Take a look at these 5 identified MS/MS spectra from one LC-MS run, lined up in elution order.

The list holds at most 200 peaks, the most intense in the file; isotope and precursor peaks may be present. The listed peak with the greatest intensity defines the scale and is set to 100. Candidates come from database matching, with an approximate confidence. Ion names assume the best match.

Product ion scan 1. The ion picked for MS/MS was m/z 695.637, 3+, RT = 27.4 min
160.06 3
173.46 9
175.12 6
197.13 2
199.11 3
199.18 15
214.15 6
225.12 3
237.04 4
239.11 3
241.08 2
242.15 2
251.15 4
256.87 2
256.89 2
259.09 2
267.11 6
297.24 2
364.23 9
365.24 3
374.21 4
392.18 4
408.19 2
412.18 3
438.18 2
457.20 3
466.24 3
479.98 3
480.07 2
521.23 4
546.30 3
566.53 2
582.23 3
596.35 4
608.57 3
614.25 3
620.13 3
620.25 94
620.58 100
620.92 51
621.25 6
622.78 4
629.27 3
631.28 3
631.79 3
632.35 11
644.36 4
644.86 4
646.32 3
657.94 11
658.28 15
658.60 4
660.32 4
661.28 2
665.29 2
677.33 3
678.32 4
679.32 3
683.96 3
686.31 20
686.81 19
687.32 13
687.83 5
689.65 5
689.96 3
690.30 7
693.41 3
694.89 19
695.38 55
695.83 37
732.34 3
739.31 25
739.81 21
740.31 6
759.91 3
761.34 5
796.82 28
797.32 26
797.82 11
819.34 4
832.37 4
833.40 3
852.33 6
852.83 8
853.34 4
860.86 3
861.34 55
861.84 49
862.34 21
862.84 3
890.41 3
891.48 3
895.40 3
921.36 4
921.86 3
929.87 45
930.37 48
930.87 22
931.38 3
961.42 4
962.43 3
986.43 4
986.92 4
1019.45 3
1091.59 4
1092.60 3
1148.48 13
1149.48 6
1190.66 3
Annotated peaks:
175.12: y1
199.18: a2
239.11: HE-CO internal
241.08: EE-H2O internal
251.15: IH internal
259.09: EE internal
267.11: HE internal
364.23: b3
365.24: b3 isotope
392.18: y5++
466.24: y3
521.23: y7++
620.25: y9-H2O++
629.27: y9++
657.94: y15+++
658.28: y15+++ isotope
658.60: y15+++ 2nd isotope
689.96: precursor-NH3+++
690.30: precursor-NH3+++ isotope
739.31: y11++
739.81: y11++ isotope
740.31: y11++ 2nd isotope
796.82: y12++
797.32: y12++ isotope
797.82: y12++ 2nd isotope
852.33: y13-H2O++
852.83: y13-NH3++
853.34: y13-NH3++ isotope
861.34: y13++
861.84: y13++ isotope
862.34: y13++ 2nd isotope
862.84: y13++ 3rd isotope
921.36: y14-NH3++
921.86: y14-NH3++ isotope
929.87: y14++
930.37: y14++ isotope
930.87: y14++ 2nd isotope
931.38: y14++ 3rd isotope
986.43: y15++
986.92: y15++ isotope
Leading candidate: IIHEDGYSEEEC[+58.0055]RQYR (0.90)

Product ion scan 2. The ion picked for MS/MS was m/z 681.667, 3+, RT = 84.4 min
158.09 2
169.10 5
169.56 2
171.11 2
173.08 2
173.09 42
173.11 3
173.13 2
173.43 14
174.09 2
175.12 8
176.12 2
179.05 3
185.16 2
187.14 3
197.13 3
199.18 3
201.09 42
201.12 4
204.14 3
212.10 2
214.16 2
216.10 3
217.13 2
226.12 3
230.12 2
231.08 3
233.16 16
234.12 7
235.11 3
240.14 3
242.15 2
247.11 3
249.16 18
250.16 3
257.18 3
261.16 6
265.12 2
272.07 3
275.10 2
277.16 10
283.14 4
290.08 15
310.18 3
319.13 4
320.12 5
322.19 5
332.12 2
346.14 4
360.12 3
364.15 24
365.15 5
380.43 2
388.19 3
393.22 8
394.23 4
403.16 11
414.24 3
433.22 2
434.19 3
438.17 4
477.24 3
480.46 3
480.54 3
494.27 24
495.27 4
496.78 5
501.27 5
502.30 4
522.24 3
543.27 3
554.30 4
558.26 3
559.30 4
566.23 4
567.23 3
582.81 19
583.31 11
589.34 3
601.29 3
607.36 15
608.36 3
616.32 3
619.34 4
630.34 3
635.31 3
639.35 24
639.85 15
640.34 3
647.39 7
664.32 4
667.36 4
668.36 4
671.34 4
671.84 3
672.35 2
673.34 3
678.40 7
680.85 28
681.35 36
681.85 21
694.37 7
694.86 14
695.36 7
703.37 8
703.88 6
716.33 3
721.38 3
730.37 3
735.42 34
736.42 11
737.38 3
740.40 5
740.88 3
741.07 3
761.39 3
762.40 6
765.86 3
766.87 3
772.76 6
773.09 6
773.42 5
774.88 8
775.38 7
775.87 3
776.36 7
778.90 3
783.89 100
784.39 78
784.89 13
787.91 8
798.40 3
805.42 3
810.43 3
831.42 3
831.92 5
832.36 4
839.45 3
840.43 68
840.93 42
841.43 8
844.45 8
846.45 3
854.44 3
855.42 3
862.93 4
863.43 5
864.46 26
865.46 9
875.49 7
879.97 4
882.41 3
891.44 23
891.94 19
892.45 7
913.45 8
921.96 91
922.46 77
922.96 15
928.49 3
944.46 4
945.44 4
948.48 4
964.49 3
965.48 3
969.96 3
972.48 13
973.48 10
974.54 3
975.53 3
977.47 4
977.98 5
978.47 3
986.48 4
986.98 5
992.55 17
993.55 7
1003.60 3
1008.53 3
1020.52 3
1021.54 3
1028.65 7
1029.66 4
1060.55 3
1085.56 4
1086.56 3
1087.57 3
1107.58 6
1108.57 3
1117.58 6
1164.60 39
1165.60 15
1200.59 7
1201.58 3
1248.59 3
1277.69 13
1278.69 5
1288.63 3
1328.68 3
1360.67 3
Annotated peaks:
158.09: y1-NH3
171.11: IG internal
173.09: a2
175.12: y1
176.12: y1 isotope
201.09: b2
214.16: QI-CO internal
242.15: QI internal
247.11: LC[+58.0055]-CO internal
249.16: YL-CO internal
250.16: YL-CO internal isotope
275.10: LC[+58.0055] internal
277.16: YL internal
290.08: C[+58.0055]Q internal
322.19: y2
346.14: b3-H2O
364.15: b3
365.15: b3 isotope
393.22: y3
394.23: y3 isotope
403.16: LC[+58.0055]Q internal
414.24: IGDK internal
438.17: YLC[+58.0055] internal
477.24: b4
494.27: y4
495.27: y4 isotope
496.78: y9++
554.30: y10++
566.23: YLC[+58.0055]Q internal
567.23: YLC[+58.0055]Q internal isotope
582.81: y11++
583.31: y11++ isotope
607.36: y5
608.36: y5 isotope
630.34: y12-H2O++
639.35: y12++
639.85: y12++ isotope
678.40: y6
694.37: y13-H2O++
694.86: y13-NH3++
695.36: y13-NH3++ isotope
703.37: y13++
703.88: y13++ isotope
735.42: y7
736.42: y7 isotope
774.88: y14-H2O++
775.38: y14-H2O++ isotope
775.87: y14-H2O++ 2nd isotope
783.89: y14++
784.39: y14++ isotope
784.89: y14++ 2nd isotope
831.42: y15-H2O++
831.92: y15-NH3++
840.43: y15++
840.93: y15++ isotope
841.43: y15++ 2nd isotope
846.45: y8-H2O
864.46: y8
865.46: y8 isotope
913.45: y16-NH3++
921.96: y16++
922.46: y16++ isotope
922.96: y16++ 2nd isotope
974.54: y9-H2O
975.53: y9-NH3
977.47: y17-H2O++
977.98: y17-H2O++ isotope
978.47: y17-H2O++ 2nd isotope
986.48: y17++
986.98: y17++ isotope
992.55: y9
993.55: y9 isotope
1107.58: y10
1108.57: y10 isotope
1164.60: y11
1165.60: y11 isotope
1277.69: y12
1278.69: y12 isotope
Leading candidate: AEYLC[+58.0055]QIGDKEGALTAFR (0.90)

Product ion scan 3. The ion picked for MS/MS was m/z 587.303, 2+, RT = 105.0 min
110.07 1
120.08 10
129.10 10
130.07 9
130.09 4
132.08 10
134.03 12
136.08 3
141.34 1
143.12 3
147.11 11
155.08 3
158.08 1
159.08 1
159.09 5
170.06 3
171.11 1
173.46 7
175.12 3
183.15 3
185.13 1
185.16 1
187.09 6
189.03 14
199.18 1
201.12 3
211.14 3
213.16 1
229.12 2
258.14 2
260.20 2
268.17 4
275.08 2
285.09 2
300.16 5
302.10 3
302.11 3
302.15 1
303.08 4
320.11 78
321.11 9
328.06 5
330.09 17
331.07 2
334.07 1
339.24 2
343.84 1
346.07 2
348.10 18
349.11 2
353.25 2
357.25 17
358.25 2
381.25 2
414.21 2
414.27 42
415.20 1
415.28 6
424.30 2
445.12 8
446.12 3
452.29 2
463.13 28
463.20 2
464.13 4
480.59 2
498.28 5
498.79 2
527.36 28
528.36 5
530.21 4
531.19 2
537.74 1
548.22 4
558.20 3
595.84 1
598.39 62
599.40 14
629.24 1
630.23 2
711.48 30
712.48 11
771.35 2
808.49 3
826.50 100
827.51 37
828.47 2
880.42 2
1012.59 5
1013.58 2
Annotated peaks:
129.10: y1-H2O
130.09: y1-NH3
134.03: a1
143.12: LG-CO internal
147.11: y1
155.08: GP internal
159.09: imm(W)
171.11: LG internal
183.15: PL-CO internal
185.13: IA internal
201.12: DI-CO internal
211.14: PL internal
229.12: DI internal
260.20: y2
268.17: LGP internal
300.16: DIA internal
302.11: WD internal
320.11: a2
321.11: a2 isotope
330.09: b2-H2O
339.24: y3-H2O
348.10: b2
349.11: b2 isotope
357.25: y3
358.25: y3 isotope
381.25: LGPL internal
414.27: y4
415.20: WDI internal
415.28: y4 isotope
445.12: b3-H2O
446.12: b3-H2O isotope
463.13: b3
464.13: b3 isotope
498.28: y9-NH3++
498.79: y9-NH3++ isotope
527.36: y5
528.36: y5 isotope
598.39: y6
599.40: y6 isotope
629.24: b5-H2O
711.48: y7
712.48: y7 isotope
808.49: y8-H2O
826.50: y8
827.51: y8 isotope
1012.59: y9
1013.58: y9 isotope
Leading candidate: C[+58.0055]WDIALGPLK (0.90)

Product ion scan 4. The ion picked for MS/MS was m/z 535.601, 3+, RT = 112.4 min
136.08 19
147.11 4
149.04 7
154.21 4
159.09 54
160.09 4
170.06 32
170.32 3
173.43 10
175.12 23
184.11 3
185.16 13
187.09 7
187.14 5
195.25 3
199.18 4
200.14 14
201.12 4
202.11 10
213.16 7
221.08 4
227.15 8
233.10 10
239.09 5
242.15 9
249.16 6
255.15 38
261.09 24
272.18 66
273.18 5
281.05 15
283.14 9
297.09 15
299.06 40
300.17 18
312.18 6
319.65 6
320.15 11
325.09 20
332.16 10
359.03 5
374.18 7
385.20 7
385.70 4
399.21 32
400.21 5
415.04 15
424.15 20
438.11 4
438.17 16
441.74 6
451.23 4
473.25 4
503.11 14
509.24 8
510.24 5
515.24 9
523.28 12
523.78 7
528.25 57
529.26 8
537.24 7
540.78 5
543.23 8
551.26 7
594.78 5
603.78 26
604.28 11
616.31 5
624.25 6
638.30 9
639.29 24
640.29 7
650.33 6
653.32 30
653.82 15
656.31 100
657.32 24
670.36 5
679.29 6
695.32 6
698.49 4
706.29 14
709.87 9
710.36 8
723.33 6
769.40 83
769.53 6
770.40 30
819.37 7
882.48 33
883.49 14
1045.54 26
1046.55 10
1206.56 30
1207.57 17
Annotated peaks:
136.08: imm(Y)
159.09: imm(W)
160.09: imm(W) isotope
175.12: y1
185.16: LV-CO internal
213.16: LV internal
233.10: VC[+58.0055]-CO internal
242.15: LQ internal
261.09: VC[+58.0055] internal
272.18: a2
273.18: a2 isotope
297.09: C[+58.0055]Y-CO internal
300.17: b2
312.18: y2
319.65: y5-H2O++
320.15: y5-NH3++
325.09: C[+58.0055]Y internal
374.18: LVC[+58.0055] internal
385.20: y6++
385.70: y6++ isotope
399.21: y3
400.21: y3 isotope
424.15: VC[+58.0055]Y internal
438.17: C[+58.0055]YL internal
441.74: y7++
510.24: y4-H2O
523.28: y8++
523.78: y8++ isotope
528.25: y4
529.26: y4 isotope
537.24: LVC[+58.0055]Y internal
551.26: C[+58.0055]YLL internal
594.78: y9-H2O++
603.78: y9++
604.28: y9++ isotope
638.30: y5-H2O
639.29: y5-NH3
640.29: y5-NH3 isotope
653.32: y10++
653.82: y10++ isotope
656.31: y5
657.32: y5 isotope
695.32: a5
709.87: y11++
710.36: y11++ isotope
723.33: b5
769.40: y6
770.40: y6 isotope
882.48: y7
883.49: y7 isotope
1045.54: y8
1046.55: y8 isotope
Leading candidate: WLVC[+58.0055]YLLQESHR (0.90)

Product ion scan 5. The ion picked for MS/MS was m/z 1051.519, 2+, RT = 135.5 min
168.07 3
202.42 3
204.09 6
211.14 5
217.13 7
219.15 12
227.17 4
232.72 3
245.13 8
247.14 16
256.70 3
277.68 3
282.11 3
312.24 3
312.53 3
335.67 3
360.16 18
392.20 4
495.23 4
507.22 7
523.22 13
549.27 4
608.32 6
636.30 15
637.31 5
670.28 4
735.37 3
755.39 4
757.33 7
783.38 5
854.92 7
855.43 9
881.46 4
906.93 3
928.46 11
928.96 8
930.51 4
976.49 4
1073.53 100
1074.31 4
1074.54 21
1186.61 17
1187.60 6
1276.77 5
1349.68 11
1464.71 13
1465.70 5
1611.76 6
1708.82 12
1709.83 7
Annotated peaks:
211.14: LP internal
217.13: FP-CO internal
219.15: a2
245.13: FP internal
247.14: b2
360.16: PFD internal
392.20: FPF internal
507.22: FPFD internal
523.22: PFDY internal
549.27: y5
636.30: PFDYL internal
637.31: PFDYL internal isotope
854.92: y15++
855.43: y15++ isotope
928.46: y16++
928.96: y16++ isotope
976.49: y9
1073.53: y10
1074.54: y10 isotope
1186.61: y11
1349.68: y12
1464.71: y13
1465.70: y13 isotope
1611.76: y14
1708.82: y15
1709.83: y15 isotope
Leading candidate: FVFPFDYLPAEQVC[+58.0055]AVAK (0.90)

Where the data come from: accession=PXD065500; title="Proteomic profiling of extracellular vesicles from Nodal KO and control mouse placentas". The sample was sourced from Mus musculus. Conditions of this sample: material: placental extracellular vesicles; time: embryonic day 10.5; extract: size exclusion chromatography EVs, gel band. enzyme=trypsin. Spectra were acquired on Orbitrap Fusion.